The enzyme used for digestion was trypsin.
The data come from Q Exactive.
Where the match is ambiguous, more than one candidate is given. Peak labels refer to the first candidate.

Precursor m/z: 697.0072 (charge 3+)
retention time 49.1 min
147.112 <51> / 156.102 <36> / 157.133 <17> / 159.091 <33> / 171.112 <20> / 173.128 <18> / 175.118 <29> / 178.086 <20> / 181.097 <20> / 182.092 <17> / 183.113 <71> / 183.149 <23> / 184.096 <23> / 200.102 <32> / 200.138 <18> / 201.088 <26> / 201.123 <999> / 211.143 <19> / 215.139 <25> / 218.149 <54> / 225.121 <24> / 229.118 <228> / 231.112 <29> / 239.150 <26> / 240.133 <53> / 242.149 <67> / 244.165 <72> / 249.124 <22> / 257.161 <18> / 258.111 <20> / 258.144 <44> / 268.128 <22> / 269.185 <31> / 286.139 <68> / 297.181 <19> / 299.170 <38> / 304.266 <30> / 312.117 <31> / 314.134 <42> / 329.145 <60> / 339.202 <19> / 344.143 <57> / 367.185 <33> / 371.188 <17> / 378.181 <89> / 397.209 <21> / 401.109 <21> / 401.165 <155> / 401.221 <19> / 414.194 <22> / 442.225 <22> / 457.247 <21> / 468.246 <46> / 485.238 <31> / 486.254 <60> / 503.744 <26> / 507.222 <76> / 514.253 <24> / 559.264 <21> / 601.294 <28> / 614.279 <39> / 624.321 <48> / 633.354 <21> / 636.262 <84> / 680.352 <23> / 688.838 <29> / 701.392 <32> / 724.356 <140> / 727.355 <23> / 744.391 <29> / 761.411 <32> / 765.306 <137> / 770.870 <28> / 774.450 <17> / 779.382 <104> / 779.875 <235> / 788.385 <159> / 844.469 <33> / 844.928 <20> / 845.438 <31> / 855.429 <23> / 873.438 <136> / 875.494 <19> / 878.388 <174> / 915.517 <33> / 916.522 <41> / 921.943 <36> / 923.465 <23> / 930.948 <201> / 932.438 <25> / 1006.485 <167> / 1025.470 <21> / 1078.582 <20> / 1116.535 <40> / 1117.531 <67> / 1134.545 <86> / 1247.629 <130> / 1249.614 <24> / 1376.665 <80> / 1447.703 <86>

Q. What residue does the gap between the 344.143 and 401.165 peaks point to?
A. Difference 57.022, in line with glycine (G) (residue mass 57.021).

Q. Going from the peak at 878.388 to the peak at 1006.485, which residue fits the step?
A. Observed difference: 128.097. Matching residue: lysine (K). Residue mass: 128.095.

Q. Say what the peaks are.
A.
| m/z | ion |
|---|---|
| 147.11 | y1 +K |
| 218.15 | y2 +A |
| 378.18 | y3 +C(cam) |
| 507.22 | y4 +E |
| 636.26 | y5 +E |
| 765.31 | y6 +E |
| 878.39 | y7 +L |
| 1006.49 | y8 +K |
| 503.74 | y8++ |
| 1134.55 | y9 +Q |
| 1247.63 | y10 +L |
| 624.32 | y10++ |
| 1376.67 | y11 +E |
| 688.84 | y11++ |
| 1447.70 | y12 +A |
| 724.36 | y12++ |
| 788.39 | y13++ +Q |
| 844.93 | y14++ +I |
| 873.44 | y15++ +G |
| 930.95 | y16++ +D |
| 229.12 | b2 +DL |
| 344.14 | b3 +D |
| 401.17 | b4 +G |
| 514.25 | b5 +I |
| 200.14 | y2-H2O |
| 1116.54 | y9-H2O |
| 559.26 | y9-NH3++ |
| 779.38 | y13-H2O++ |
| 779.88 | y13-NH3++ |
| 921.94 | y16-H2O++ |
| 201.12 | a2 |
| 486.25 | a5 |
| 171.11 | int. GI |
| 200.10 | int. QA |
| 201.09 | int. AE |
| 242.15 | int. IQ |
| 257.16 | int. QK |
| 286.14 | int. LDG |
| 299.17 | int. GIQ |
| 329.15 | int. QAE |
| 414.19 | int. DGIQ |
| 442.23 | int. IQAE |

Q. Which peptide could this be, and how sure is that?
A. DLDGIQAELQKLEEEC(cam)AK
Estimated confidence: very high, 99%

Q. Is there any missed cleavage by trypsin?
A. No cut occurred after K11, so the count is 1.

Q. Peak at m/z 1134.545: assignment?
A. m/z 1134.545 is assigned as y9, that is, the last 9 residues (QKLEEECAK), charge 1+.